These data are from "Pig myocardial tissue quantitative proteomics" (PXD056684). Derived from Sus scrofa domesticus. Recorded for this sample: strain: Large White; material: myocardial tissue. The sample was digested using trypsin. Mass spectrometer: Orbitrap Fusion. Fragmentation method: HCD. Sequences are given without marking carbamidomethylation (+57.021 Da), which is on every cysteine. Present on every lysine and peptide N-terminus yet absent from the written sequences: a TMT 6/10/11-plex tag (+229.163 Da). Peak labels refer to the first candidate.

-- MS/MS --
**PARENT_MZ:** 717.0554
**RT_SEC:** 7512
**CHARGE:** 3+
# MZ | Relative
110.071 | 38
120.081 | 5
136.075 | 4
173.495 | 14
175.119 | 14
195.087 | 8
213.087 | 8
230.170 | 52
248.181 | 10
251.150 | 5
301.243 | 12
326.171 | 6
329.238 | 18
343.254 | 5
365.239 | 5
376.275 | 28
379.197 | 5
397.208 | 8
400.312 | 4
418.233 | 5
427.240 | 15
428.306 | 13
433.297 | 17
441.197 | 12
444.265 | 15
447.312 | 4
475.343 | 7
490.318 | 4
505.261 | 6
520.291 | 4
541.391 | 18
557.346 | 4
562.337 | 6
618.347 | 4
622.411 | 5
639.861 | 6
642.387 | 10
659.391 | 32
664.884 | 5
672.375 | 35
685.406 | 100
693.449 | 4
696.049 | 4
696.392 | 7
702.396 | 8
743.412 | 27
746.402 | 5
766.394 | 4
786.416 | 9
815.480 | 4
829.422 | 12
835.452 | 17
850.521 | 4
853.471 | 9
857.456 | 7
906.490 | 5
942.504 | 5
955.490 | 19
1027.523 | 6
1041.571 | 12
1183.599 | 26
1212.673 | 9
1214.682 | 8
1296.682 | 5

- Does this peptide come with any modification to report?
  No, none to report.

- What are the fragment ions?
  376.275 is y1; 433.297 is y2; 562.337 is y3; 659.391 is y4; 853.471 is y6; 427.240 is y6++; 329.238 is b1; 444.265 is b2; 557.346 is b3; 672.375 is b4; 743.412 is b5; 955.490 is b7; 1183.599 is b9; 1296.682 is b10; 418.233 is y6-H2O++; 301.243 is a1; 195.087 is int(HG); 213.087 is int(PD); 251.150 is int(IH); 326.171 is int(PDI); 397.208 is int(IDAP); 441.197 is int(PDID); 110.071 is imm. H; 230.170 is intact tag

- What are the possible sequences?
  VDIDAPDIDIHGPEGK
Certainty: confident
Not ruled out: nothing close

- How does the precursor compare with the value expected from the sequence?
  The calculated value is m/z 717.0562, and the resulting error is -1.1 ppm.

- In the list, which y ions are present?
  y1, y2, y3, y4 and y6.

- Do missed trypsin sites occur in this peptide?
  Zero missed sites.